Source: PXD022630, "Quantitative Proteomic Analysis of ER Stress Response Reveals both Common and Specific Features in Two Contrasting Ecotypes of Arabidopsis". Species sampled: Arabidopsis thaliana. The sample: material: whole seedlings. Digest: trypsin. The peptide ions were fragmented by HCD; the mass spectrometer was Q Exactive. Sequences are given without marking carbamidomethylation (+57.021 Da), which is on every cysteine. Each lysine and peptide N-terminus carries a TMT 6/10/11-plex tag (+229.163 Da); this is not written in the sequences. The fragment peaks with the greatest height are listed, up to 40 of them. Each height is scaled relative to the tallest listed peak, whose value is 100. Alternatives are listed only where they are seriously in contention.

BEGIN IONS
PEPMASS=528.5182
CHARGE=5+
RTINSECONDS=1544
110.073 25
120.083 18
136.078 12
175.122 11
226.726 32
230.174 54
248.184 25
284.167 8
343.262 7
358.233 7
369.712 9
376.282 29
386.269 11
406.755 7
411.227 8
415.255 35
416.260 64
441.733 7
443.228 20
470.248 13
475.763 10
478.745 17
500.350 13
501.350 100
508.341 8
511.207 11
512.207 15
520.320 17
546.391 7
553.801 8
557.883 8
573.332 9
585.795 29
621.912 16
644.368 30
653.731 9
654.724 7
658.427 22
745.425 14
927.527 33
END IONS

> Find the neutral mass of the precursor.
2637.555 Da, where the mass equals 5 times (m/z − 1.00728).

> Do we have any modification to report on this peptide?
Yes, it is modified: oxidation on M5.

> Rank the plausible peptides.
LHEEM[Oxidation]AVDLIQVKPGQK (prob. 0.99)

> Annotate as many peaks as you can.
cleaved tag at 230.174, b8++ at 585.795, y1 at 376.282, immonium H at 110.073, y4 at 658.427, b5++ at 443.228, b6++ at 478.745, y7++ at 621.912, b4++ at 369.712, y6++ at 557.883, y5++ at 508.341, b1 at 343.262

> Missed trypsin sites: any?
Missed sites: 0.

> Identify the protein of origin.
24-methylenesterol C-methyltransferase 2 (SMT2, Q39227), residues 110 to 126; number of other genes with the same peptide: 1.

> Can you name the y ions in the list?
y1, y4, y5, y6 and y7.

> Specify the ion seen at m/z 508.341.
mz=508.341; ion=y5++; description=the last 5 residues (KPGQK), charge 2+